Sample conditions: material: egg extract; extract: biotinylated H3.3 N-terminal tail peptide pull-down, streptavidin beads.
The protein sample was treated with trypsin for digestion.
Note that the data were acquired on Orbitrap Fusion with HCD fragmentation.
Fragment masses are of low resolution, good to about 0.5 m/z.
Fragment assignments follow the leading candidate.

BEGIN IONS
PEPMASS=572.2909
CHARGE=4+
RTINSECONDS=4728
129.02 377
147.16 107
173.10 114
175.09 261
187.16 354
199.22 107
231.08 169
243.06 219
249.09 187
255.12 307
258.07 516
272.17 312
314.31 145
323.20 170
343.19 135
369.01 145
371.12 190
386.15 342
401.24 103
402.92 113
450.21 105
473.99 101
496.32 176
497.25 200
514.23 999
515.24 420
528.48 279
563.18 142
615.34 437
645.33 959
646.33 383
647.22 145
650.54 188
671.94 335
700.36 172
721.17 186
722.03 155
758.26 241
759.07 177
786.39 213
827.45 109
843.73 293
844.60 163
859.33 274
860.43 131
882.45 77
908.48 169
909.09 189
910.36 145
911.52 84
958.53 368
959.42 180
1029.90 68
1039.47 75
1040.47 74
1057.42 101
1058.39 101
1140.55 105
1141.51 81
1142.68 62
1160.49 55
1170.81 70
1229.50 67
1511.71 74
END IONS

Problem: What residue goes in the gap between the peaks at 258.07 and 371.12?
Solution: The residue matching the gap of 113.05 is leucine or isoleucine (L/I), residue mass 113.08.

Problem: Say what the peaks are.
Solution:
| m/z | ion |
|---|---|
| 175.09 | y1 |
| 272.17 | y2 |
| 386.15 | y3 |
| 514.23 | y4 |
| 645.33 | y5 |
| 323.20 | y5 2+ |
| 758.26 | y6 |
| 859.33 | y7 |
| 1057.42 | y9 |
| 671.94 | y11 2+ |
| 721.17 | y12 2+ |
| 786.39 | y13 2+ |
| 843.73 | y14 2+ |
| 129.02 | b2 |
| 258.07 | b3 |
| 371.12 | b4 |
| 1229.50 | b11 |
| 615.34 | b11 2+ |
| 255.12 | y2-NH3 |
| 496.32 | y4-H2O |
| 497.25 | y4-NH3 |
| 1039.47 | y9-H2O |
| 1511.71 | b14-NH3 |
| 343.19 | a4 |
| 958.53 | y8 or y16 2+ |
| 515.24 | y4 isotope |
| 646.33 | y5 isotope |
| 860.43 | y7 isotope |

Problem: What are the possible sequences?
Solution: AGELTEDEVERVVTIMQNPR
ID confidence: very strong, 99%

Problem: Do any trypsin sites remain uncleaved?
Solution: 1 (after R11).